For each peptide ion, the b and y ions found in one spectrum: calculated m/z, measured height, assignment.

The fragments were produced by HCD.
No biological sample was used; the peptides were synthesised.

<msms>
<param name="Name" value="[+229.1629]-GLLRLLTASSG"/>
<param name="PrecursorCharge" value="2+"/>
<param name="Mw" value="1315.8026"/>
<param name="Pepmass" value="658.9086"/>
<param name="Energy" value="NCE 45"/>
<peak_mz>163.071 250.103 287.192 391.776 400.276 422.188 448.318 498.842 513.360 534.361 577.877 669.461 782.545 804.457 917.541 996.677 1030.625</peak_mz>
<y>56 16 30 7 100 5 7 16 72 7 5 9 5 5 7 5 2</y>
<ion>"y2" "y3" "b1" "b5^2" "b2" "y5" "b6^2" "b7^2" "b3" "b8^2" "b9^2" "b4" "b5" "y8" "y9" "b7" "y10"</ion>
</msms>

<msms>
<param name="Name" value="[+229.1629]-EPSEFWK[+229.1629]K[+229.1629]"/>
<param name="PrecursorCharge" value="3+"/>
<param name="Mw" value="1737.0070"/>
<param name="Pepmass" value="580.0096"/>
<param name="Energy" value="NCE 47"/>
<peak_mz>359.213 367.270 376.276 456.266 460.310 533.844 543.298 598.366 641.882 672.340 690.408 733.534 819.409 919.613 1005.488</peak_mz>
<y>100 3 66 8 3 5 10 3 5 30 13 8 13 4 4</y>
<ion>"b1" "y2^2" "y1" "b2" "y3^2" "y4^2" "b3" "y5^2" "y6^2" "b4" "y7^2" "y2" "b5" "y3" "b6"</ion>
</msms>

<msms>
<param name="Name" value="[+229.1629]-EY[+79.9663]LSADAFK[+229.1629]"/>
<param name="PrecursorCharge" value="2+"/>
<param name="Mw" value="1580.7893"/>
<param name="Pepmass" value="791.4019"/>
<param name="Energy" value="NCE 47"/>
<peak_mz>359.213 376.276 523.344 594.381 602.242 709.408 715.327 780.445 802.359 867.477 873.396 980.561 988.423</peak_mz>
<y>100 44 18 31 47 6 12 4 8 5 5 3 22</y>
<ion>"b1" "y1" "y2" "y3" "b2" "y4" "b3" "y5" "b4" "y6" "b5" "y7" "b6"</ion>
</msms>